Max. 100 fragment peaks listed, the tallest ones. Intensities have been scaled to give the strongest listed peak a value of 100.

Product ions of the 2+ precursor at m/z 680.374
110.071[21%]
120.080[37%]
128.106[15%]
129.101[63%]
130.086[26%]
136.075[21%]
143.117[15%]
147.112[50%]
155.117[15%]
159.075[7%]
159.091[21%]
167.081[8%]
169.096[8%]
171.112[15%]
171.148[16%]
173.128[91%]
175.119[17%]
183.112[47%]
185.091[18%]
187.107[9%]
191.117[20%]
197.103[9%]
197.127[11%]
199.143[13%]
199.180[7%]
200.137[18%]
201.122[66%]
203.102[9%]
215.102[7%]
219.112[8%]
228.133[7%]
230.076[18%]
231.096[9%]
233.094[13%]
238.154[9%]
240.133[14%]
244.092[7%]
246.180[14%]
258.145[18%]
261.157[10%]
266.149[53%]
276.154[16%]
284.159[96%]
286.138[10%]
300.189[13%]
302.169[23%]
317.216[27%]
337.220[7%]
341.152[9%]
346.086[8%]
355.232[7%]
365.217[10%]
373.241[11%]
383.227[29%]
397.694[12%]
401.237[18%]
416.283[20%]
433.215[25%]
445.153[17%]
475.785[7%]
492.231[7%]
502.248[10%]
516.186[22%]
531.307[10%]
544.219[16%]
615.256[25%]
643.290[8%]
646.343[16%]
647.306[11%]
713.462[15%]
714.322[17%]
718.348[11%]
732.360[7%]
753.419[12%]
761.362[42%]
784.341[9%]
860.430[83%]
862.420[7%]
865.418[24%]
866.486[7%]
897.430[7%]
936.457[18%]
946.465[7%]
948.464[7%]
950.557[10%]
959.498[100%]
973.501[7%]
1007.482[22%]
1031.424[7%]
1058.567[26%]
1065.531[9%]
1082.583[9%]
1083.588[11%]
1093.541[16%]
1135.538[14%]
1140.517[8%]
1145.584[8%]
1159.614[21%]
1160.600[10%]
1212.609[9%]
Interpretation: VTTVVVDDDVAVK
Estimated probability: 99%
Molecular formula: C59H102N14O22 | Calculated mass: 1358.7293 Da | Cleavages seen: 11 of 12 | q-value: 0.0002
Labelled peaks: 129.101 = y1-H2O; 130.086 = y1-NH3; 143.117 = int. VA-CO; 147.112 = y1; 171.112 = int. VA; 171.148 = int. VV-CO; 173.128 = a2; 183.112 = b2-H2O; 185.091 = int. TT-H2O; 187.107 = int. VD-CO; 199.143 = int. VV; 201.122 = b2; 203.102 = int. TT; 215.102 = int. VD; 246.180 = y2; 284.159 = b3-H2O; 286.138 = int. DVA; 300.189 = y3-NH3; 302.169 = b3; 317.216 = y3; 346.086 = int. DDD; 373.241 = a4; 383.227 = b4-H2O; 401.237 = b4; 416.283 = y4; 445.153 = int. VDDD; 531.307 = y5; 646.343 = y6; 761.362 = y7; 860.430 = y8; 959.498 = y9; 1058.567 = y10; 1159.614 = y11

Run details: Conditions of this sample: organism: human gut metagenome; material: feces (ex vivo cultured gut microbiota). Protein cleavage by trypsin. Spectra were acquired by HCD fragmentation; the instrument was Orbitrap Exploris 480.